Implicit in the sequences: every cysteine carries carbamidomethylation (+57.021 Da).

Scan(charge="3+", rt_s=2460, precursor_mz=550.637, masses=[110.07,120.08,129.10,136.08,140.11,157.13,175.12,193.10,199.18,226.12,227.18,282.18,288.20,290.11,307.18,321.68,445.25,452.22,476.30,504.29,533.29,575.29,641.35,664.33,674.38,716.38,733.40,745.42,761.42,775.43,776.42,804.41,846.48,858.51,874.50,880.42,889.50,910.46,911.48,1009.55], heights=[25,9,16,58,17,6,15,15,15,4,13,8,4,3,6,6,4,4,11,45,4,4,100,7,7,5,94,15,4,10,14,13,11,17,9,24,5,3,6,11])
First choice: RAYLHYIPK[Propionyl]YNR - very likely
Mods: propionylation on K9 | Monoisotopic mass: 1648.8838 Da | Bonds covered: 6 of 11 | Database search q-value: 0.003 | Protein match: Small ribosomal subunit protein uS17A (RPS11A, P0CX47) | Protein's organism: Saccharomyces cerevisiae
Annotation: imm. H 110.07; imm. Y 136.08; y1 175.12; internal PK[Propionyl] 282.18; y3 452.22; a4 476.30; b4 504.29; b5 641.35; y5-NH3 716.38; y5 733.40; a6 776.42; b6 804.41; y6 846.48; y7 1009.55

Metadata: The biological source of the sample is Saccharomyces cerevisiae. Peptides were produced with trypsin as the protease. The mass spectrometer was Q Exactive HF.